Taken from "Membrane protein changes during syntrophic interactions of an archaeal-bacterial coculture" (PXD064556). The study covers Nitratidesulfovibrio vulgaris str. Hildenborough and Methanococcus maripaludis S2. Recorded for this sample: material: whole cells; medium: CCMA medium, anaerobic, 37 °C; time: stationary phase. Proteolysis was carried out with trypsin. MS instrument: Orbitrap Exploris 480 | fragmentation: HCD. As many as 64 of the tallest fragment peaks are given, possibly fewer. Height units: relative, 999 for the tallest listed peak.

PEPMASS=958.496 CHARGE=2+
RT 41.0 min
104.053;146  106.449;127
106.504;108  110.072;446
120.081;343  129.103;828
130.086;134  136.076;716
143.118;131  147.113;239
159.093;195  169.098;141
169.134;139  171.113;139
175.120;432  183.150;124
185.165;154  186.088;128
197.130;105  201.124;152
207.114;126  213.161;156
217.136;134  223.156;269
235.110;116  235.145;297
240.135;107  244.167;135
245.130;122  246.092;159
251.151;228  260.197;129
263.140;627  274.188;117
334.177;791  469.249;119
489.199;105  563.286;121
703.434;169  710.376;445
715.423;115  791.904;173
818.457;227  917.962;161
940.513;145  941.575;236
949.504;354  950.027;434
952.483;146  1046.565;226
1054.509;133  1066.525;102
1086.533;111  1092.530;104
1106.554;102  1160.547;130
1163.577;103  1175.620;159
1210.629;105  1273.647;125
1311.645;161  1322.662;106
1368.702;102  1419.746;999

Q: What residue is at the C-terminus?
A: Lysine [K].

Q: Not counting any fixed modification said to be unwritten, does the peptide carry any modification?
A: No modifications to list.

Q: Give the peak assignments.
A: 147.113 [y1 +K] | 260.197 [y2 +L] | 703.434 [y7] | 818.457 [y8 +D] | 1046.565 [y10 +DI] | 1175.620 [y11 +E] | 1419.746 [y13 +PF] | 710.376 [y13(2+)] | 791.904 [y14(2+) +Y] | 263.140 [b2 +VY] | 334.177 [b3 +A] | 129.103 [y1-H2O] | 130.086 [y1-NH3] | 245.130 [b2-H2O] | 235.145 [a2] | 185.165 [int LV-CO] | 201.124 [int SL] | 207.114 [int YA-CO] | 213.161 [int LV] | 235.110 [int YA] | 489.199 [int PFED] | 120.081 [imm(F)] | 136.076 [imm(Y)]

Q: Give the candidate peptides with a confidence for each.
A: VYAYPFEDIDGSSLVLK - high, 99%

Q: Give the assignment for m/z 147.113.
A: The peak at m/z 147.113 is the ion y1, which here means the last residue (K), charge 1+.